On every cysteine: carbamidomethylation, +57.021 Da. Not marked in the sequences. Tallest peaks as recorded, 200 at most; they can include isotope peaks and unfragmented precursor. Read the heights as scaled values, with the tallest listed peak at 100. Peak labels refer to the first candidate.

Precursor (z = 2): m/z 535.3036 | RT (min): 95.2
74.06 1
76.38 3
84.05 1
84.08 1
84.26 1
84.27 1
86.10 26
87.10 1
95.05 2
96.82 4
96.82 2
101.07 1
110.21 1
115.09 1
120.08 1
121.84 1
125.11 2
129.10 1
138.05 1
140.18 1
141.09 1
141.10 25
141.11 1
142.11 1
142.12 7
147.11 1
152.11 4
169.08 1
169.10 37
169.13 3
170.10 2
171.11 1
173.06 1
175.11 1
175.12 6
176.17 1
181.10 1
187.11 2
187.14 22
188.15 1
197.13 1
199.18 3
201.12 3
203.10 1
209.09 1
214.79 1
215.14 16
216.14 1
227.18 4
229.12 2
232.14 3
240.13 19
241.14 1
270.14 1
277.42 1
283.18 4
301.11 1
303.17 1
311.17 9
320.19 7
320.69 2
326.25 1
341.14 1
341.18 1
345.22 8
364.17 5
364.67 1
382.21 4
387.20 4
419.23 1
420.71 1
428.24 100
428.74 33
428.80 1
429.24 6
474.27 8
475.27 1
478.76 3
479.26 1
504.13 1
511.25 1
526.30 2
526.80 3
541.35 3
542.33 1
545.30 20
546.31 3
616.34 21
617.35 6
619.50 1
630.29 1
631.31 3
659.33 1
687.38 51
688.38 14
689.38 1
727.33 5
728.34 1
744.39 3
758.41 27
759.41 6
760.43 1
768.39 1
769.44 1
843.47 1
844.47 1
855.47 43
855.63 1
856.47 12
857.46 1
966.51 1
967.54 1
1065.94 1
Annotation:
428.24  y9 2+
687.38  y7
855.47  y9
169.10  int PA
428.74  y9 2+ isotope
758.41  y8
86.10  immonium L/I
141.10  int PA-CO
187.14  a2
616.34  y6
545.30  y5
240.13  int PAA
215.14  b2
688.38  y7 isotope
856.47  y9 isotope
311.17  int PAAA
474.27  y4
345.22  y3
175.12  y1
617.35  y6 isotope
759.41  y8 isotope
429.24  y9 2+ 2nd isotope
382.21  int PAAAA
232.14  y2
478.76  y10 2+
546.31  y5 isotope
526.80  precursor-H2O 2+ isotope
526.30  precursor-H2O 2+
170.10  int PA isotope
74.06  immonium T
475.27  y4 isotope
84.05  immonium E-H2O
188.15  a2 isotope
270.14  int TPA
241.14  int PAA isotope
341.18  int TPAA
419.23  y9-H2O 2+
171.11  int LG
511.25  int PAAAAE
216.14  b2 isotope
479.26  y10 2+ isotope
142.11  int PA-CO isotope
87.10  immonium L/I isotope
197.13  b2-H2O
Peptide candidates:
1) LTPAAAAELGR: confident
Modified residues: none
Molecular formula: C46H80N14O15
Bonds covered: 10 of 10
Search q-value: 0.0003
Stretches of unproven order: none

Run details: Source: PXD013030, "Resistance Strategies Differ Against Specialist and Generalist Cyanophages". Conditions of this sample: organism: Synechococcus; treatment: cyanophage infection. Enzyme used for proteolysis: trypsin. Acquired on Q Exactive with HCD.